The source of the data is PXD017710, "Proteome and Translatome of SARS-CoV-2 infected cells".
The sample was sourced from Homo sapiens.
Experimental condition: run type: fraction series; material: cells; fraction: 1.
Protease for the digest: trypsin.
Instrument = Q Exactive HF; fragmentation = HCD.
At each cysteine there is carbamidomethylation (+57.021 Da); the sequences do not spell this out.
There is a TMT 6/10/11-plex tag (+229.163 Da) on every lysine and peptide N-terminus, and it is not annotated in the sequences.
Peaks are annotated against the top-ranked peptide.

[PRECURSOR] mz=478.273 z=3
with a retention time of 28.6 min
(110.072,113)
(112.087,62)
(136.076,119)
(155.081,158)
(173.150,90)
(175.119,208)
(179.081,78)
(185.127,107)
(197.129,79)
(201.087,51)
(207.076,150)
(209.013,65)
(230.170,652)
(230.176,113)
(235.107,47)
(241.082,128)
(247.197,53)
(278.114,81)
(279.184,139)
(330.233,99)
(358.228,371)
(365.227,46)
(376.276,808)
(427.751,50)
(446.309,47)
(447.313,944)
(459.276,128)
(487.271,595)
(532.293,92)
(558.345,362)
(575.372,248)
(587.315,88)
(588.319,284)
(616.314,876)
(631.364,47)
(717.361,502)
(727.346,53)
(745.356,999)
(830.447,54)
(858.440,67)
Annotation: y1 (376.276) | y2 (447.313) | y3 (575.372) | b1 (358.228) | b2 (487.271) | b3 (616.314) | b4 (745.356) | b5 (858.440) | y3-NH3 (558.345) | b4-H2O (727.346) | a1 (330.233) | a2 (459.276) | a3 (588.319) | a4 (717.361) | a5 (830.447) | cleaved tag (230.170)
Ranked matches:
  QEEELQAK [very strong]
Formula: C56[13C]8H107N13[15N]2O21
Calculated mass: 1431.7975 Da
Share of listed intensity explained: 76%
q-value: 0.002
Protein match: Myosin-10 (MYH10, P35580)
Measured neutral mass: 1431.797 Da
Residues whose order the peaks leave open: none